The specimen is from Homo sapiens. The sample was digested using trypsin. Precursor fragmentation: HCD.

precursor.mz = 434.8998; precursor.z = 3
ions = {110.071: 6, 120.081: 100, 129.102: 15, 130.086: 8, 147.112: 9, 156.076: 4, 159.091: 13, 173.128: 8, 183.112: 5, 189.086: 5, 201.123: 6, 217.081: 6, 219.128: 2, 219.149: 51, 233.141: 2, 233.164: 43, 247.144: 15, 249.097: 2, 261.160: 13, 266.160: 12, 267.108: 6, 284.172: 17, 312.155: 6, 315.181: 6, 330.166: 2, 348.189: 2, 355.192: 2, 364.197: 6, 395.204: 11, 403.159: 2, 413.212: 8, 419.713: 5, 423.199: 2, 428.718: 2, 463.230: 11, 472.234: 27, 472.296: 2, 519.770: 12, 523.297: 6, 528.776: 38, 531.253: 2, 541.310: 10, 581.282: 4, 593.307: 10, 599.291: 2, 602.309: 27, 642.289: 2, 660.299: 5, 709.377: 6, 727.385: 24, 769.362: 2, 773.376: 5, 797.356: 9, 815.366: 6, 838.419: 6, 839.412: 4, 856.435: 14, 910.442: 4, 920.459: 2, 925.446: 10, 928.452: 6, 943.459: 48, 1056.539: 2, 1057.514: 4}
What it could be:
1) VFLSEWKEHK: 99%
Modifications: none
Formula: C62H91N15O16
Calculated monoisotopic mass: 1301.6768 Da
Mass error: +0.6 ppm
Matched intensity: 91%
Bond coverage: 9 of 9
Protein's organism: Homo sapiens
Neutral mass: 1301.678 Da
Order not fixed by the main ion series: none
Assignments:
  110.071 H immonium
  120.081 F immonium
  129.102 y1-H2O+
  130.086 y1-NH3+
  147.112 y1+
  159.091 W immonium
  173.128 int. LS-CO
  183.112 int. LS-H2O
  189.086 int. SE-CO
  201.123 int. LS
  217.081 int. SE
  219.149 a2+
  233.164 int. FL-CO
  247.144 b2+
  249.097 int. EH-H2O
  261.160 int. FL
  266.160 y2-H2O+
  267.108 int. EH
  284.172 y2+
  312.155 int. LSE-H2O
  315.181 int. WK
  330.166 int. LSE
  348.189 int. FLS
  355.192 y5-H2O++
  364.197 y5++
  395.204 y3-H2O+
  403.159 int. SEW
  413.212 y3+
  419.713 y6-H2O++
  428.718 y6++
  463.230 y7-H2O++
  472.234 y7++
  519.770 y8-H2O++
  523.297 y4-H2O+
  528.776 y8++
  531.253 int. SEWK
  541.310 y4+
  581.282 int. WKEH
  593.307 y9-H2O++
  602.309 y9++
  709.377 y5-H2O+
  727.385 y5+
  838.419 y6-H2O+
  856.435 y6+
  925.446 y7-H2O+
  943.459 y7+
  1056.539 y8+